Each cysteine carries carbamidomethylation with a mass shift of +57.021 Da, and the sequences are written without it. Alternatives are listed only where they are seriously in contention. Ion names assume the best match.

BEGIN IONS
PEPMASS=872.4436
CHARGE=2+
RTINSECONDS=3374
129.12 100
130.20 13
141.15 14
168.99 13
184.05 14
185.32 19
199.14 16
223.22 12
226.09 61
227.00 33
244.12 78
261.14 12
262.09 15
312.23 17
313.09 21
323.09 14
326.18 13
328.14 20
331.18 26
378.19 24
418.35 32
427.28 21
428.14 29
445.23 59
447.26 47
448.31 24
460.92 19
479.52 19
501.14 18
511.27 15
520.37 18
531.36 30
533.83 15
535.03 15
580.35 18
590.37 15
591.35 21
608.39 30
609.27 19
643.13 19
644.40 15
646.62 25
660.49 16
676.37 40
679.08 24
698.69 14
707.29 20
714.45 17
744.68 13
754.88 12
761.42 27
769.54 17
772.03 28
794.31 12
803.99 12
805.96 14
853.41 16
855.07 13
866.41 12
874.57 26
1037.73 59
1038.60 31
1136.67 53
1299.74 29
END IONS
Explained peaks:
  244.12 y2
  331.18 y3
  418.35 y4
  531.36 y5
  660.49 y6
  761.42 y7
  874.57 y8
  1037.73 y9
  1136.67 y10
  1299.74 y11
  772.03 y13++
  445.23 b4
  608.39 b5
  707.29 b6
  129.12 y1-H2O
  184.05 b2-H2O
  312.23 b3-H2O
  427.28 b4-H2O
  428.14 b4-NH3
  590.37 b5-H2O
  591.35 b5-NH3
  853.41 b7-NH3
  580.35 a5
  1038.60 y9 M+1
Possible identities:
- SNKDYVYLTEISSPK: almost certain, 99%
PTMs: none; Formula: C78H122N18O27; Calculated monoisotopic mass: 1742.8727 Da; Precursor error: -0.0 ppm; Backbone bonds with an ion: 11 of 14; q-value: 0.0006; Protein match: Endonuclease/exonuclease/phosphatase domain-containing protein (FOXG_06166, A0A0J9UWP0); Position in protein: 97-111; Measured neutral mass: 1742.873 Da

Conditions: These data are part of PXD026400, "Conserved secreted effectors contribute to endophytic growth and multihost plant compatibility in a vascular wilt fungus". In terms of species, the sample is from Fusarium oxysporum f. sp. lycopersici 4287. The study looks for fungal effectors (Early Root Compatibility effectors) that Fusarium oxysporum secretes during early growth on host and non-host plant roots. Secreted proteins were profiled by LC-MS/MS from apoplastic fluid of infected tomato roots or from fungal culture filtrate. Only one run, likely a culture filtrate sample, is included here. Protein cleavage by trypsin. Instrument: LTQ Orbitrap Elite. Fragment masses are of low resolution, good to about 0.5 m/z.